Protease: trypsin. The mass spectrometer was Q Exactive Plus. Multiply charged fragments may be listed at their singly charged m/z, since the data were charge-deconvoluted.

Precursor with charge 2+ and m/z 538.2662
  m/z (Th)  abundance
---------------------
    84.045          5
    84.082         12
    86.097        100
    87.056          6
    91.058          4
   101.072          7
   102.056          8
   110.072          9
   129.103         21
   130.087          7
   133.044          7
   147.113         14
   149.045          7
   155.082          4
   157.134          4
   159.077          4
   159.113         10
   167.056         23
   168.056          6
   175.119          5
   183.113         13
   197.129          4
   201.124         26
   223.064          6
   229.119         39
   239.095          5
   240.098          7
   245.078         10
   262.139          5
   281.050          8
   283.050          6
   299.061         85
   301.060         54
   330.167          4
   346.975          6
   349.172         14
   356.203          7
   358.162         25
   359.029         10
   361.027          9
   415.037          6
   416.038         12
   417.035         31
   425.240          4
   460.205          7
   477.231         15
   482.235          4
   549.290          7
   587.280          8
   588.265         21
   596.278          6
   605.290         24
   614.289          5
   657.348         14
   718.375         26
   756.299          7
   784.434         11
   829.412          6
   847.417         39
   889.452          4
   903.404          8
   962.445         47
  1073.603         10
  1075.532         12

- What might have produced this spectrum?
  LDEIQQSDK 99%

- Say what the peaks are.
  immonium E-H2O at 84.045, immonium K-NH3 at 84.082, immonium L/I at 86.097, immonium Q at 101.072, immonium E at 102.056, y1-H2O at 129.103, y1-NH3 at 130.087, y1 at 147.113, a2 at 201.124, b2 at 229.119, int. DE at 245.078, y2 at 262.139, a3 at 330.167, y3 at 349.172, b3 at 358.162, y4-NH3 at 460.205, y4 at 477.231, y5-H2O at 587.280, y5-NH3 at 588.265, y5 at 605.290, y6 at 718.375, y7-H2O at 829.412, y7 at 847.417, y8 at 962.445, prec at 1075.532

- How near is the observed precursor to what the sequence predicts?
  Expected m/z 538.2669; deviation -1.4 ppm.

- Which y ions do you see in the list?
  y1, y2, y3, y4, y5, y6, y7 and y8.